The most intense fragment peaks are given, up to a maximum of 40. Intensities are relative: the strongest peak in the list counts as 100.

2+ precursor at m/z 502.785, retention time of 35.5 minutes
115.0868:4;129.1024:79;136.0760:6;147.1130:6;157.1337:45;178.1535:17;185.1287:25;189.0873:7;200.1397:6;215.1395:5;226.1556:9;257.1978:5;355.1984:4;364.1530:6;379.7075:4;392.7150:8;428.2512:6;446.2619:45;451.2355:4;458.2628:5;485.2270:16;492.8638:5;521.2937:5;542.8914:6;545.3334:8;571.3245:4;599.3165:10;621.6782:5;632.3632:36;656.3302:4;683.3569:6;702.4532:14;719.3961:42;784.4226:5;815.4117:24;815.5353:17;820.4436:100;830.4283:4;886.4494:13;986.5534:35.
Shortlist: {"ALTSSVPTTK": 0.99}
Modifications: none
Molecular formula: C43H77N11O16
Calculated monoisotopic mass: 1003.5550 Da
Matched intensity: 63%
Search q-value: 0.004
Protein: Helicase-like transcription factor (HLTF, Q14527)
Protein positions: 443-452
Taxon: Homo sapiens
What each peak is:
115.0868:4 ?;129.1024:79 y1-H2O;136.0760:6 ?;147.1130:6 y1;157.1337:45 a2;178.1535:17 ?;185.1287:25 b2;189.0873:7 int. TS;200.1397:6 ?;215.1395:5 int. LT;226.1556:9 ?;257.1978:5 ?;355.1984:4 b4-H2O;364.1530:6 ?;379.7075:4 ?;392.7150:8 ?;428.2512:6 y4-H2O;446.2619:45 y4;451.2355:4 ?;458.2628:5 y9-H2O^2;485.2270:16 ?;492.8638:5 ?;521.2937:5 ?;542.8914:6 ?;545.3334:8 y5;571.3245:4 ?;599.3165:10 ?;621.6782:5 ?;632.3632:36 y6;656.3302:4 ?;683.3569:6 ?;702.4532:14 ?;719.3961:42 y7;784.4226:5 ?;815.4117:24 ?;815.5353:17 ?;820.4436:100 y8;830.4283:4 ?;886.4494:13 ?;986.5534:35 ?.

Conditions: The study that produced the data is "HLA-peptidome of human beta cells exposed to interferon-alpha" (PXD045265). Species sampled: Homo sapiens. Conditions of this sample: strain: ECN90 beta-cell line; material: pancreatic beta cells; treatment: interferon-alpha; fraction: even HPLC fractions pool. Sample preparation did not include digestion with a protease. Instrument | Q Exactive HF.